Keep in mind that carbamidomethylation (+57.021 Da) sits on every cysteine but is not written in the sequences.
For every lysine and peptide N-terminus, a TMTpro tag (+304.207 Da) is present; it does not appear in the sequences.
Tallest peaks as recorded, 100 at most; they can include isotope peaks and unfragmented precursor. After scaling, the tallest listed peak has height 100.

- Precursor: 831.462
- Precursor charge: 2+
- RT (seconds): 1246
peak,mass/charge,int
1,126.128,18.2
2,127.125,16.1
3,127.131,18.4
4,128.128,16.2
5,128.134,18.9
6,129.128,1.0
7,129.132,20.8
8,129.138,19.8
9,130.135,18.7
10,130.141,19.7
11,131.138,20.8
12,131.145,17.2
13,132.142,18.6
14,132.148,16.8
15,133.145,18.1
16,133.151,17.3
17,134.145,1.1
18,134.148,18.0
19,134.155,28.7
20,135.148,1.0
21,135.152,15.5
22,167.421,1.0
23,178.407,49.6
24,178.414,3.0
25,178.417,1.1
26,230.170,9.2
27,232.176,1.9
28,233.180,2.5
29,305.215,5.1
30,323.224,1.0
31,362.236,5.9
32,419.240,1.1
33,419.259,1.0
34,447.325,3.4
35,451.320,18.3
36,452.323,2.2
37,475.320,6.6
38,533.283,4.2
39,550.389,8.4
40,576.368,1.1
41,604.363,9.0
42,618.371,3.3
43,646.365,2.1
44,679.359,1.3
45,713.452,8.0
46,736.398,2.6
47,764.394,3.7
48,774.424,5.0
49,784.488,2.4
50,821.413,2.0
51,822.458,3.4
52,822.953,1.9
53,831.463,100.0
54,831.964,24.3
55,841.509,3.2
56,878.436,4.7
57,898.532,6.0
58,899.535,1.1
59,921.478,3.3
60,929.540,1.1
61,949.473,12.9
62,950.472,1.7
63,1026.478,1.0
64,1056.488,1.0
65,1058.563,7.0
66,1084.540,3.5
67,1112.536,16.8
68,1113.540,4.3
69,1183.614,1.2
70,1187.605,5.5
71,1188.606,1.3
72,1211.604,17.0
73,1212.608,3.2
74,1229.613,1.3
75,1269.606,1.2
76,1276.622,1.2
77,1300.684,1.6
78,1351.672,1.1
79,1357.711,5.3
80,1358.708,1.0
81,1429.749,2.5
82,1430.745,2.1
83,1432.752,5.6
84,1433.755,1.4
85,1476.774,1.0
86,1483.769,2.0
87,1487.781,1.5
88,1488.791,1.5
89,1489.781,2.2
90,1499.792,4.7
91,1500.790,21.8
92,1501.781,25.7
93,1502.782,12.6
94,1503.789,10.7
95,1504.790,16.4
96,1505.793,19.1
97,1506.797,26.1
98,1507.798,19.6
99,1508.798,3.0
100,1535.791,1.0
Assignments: {"451.320": "y1 +K", "550.389": "y2 +V", "713.452": "y3 +Y", "784.488": "y4 +A", "841.509": "y5 +G", "898.532": "y6 +G", "1058.563": "y7 +C", "1187.605": "y8 +E", "1300.684": "y9 +I", "362.236": "b1 +G", "475.320": "b2 +I", "604.363": "b3 +E", "764.394": "b4 +C", "821.413": "b5 +G", "878.436": "b6 +G", "949.473": "b7 +A", "1112.536": "b8 +Y", "1211.604": "b9 +V", "447.325": "a2", "576.368": "a3", "736.398": "a4", "921.478": "a7", "1084.540": "a8", "1183.614": "a9", "822.458": "p-H2O++", "831.463": "p++", "305.215": "cleaved tag", "126.128": "tag reporter", "127.125": "tag reporter", "127.131": "tag reporter", "128.128": "tag reporter", "128.134": "tag reporter", "129.128": "tag reporter", "129.132": "tag reporter", "129.138": "tag reporter", "130.135": "tag reporter", "130.141": "tag reporter", "131.138": "tag reporter", "131.145": "tag reporter", "132.142": "tag reporter", "132.148": "tag reporter", "133.145": "tag reporter", "133.151": "tag reporter", "134.145": "tag reporter", "134.148": "tag reporter", "134.155": "tag reporter", "135.148": "tag reporter", "135.152": "tag reporter", "452.323": "y1 isotope", "822.953": "p-H2O++ isotope", "831.964": "p++ isotope", "899.535": "y6 isotope", "950.472": "b7 isotope", "1113.540": "b8 isotope", "1188.606": "y8 isotope", "1212.608": "b9 isotope"}
Proposed peptide: GIECGGAYVK [99%]
PTMs: only the fixed ones; Elemental formula: C61[13C]14H122N14[15N]4O21S; Cleavages seen: 9 of 9; Protein: Calnexin (CANX, P27824); Taxon: Homo sapiens; Observed mass: 1660.909 Da; Termini: one end was not made by the enzyme; Order taken from the database: none

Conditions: Sample from Homo sapiens. Sample conditions: strain: HCT116; material: cell lysate; extract: soluble fraction after 48-58 °C heat gradient; multiplexed treatments: water control, O-acetyl-ADP-ribose, ADP-ribose, nicotinamide, NAD, AMP (1 mM each). The digestion used trypsin. The instrument was Orbitrap Fusion Lumos, and the fragmentation method was HCD.